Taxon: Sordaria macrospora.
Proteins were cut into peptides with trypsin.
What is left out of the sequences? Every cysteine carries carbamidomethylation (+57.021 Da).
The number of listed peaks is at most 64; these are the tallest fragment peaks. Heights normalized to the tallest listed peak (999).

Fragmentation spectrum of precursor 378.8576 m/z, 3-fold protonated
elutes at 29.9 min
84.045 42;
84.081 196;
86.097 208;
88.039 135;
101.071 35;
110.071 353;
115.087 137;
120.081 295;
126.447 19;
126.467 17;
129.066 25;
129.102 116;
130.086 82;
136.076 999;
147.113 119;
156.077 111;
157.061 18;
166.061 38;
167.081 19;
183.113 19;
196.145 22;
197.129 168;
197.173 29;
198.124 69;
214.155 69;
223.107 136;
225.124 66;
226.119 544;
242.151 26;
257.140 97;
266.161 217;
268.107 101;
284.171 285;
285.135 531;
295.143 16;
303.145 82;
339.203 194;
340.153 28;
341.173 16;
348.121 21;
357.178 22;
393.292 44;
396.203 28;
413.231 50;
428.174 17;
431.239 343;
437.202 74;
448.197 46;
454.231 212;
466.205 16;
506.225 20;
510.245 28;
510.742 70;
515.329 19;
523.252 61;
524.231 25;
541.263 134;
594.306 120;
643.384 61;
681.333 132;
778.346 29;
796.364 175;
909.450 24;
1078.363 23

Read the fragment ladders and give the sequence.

Neutral mass 1133.551 Da (precursor m/z 378.8576, 3+).

Here is the y series, read from the C-terminus and starting from water plus a proton (19.018):
y1 147.113: +128.095 = K
y2 284.171: +137.058 = H
y3 431.239: +147.068 = F
y4 594.306: +163.067 = Y
y5 681.333: +87.027 = S
y6 796.364: +115.031 = D
y7 909.450: +113.086 = L/I
Last y ion to MH+: 225.11 = a gap that could be P + Q

The b-ion series, read from the N-terminus, with a start of 1.007 (one proton):
b2 226.119: +225.112 = a gap that could be P + Q
b3 339.203: +113.084 = L/I
b4 454.231: +115.028 = D
b5 541.263: +87.032 = S

Combined: <225.112>LDSYFHK. These steps give only the mass of each gap. L stands for leucine or isoleucine, which have the same mass.

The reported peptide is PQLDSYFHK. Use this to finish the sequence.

PQ accounts for the 225.112 gap (calc. 225.111).
Calculated mass 1133.551 Da; observed 1133.551 Da.

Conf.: firm
Fragment annotation:
136.076: imm(Y)
226.119: b(2)
285.135: int(FH)
110.071: imm(H)
431.239: y(3)
120.081: imm(F)
284.171: y(2)
266.161: y(2)-H2O
454.231: b(4)
86.097: imm(L/I)
84.081: imm(K-NH3)
339.203: b(3)
796.364: y(6)
88.039: imm(D)
541.263: b(5)
681.333: y(5)
594.306: y(4)
147.113: y(1)
129.102: y(1)-H2O
257.140: int(FH-CO)
130.086: y(1)-NH3
437.202: b(4)-NH3
510.742: y(8)-NH3²⁺
198.124: a(2)
214.155: int(QL-CO)
523.252: b(5)-H2O
413.231: y(3)-H2O
448.197: int(YFH)
84.045: imm(Q-NH3)
101.071: imm(Q)
778.346: y(6)-H2O
510.245: y(8)-H2O²⁺
242.151: int(QL)
524.231: b(5)-NH3
909.450: y(7)
357.178: int(QLD)
341.173: y(5)²⁺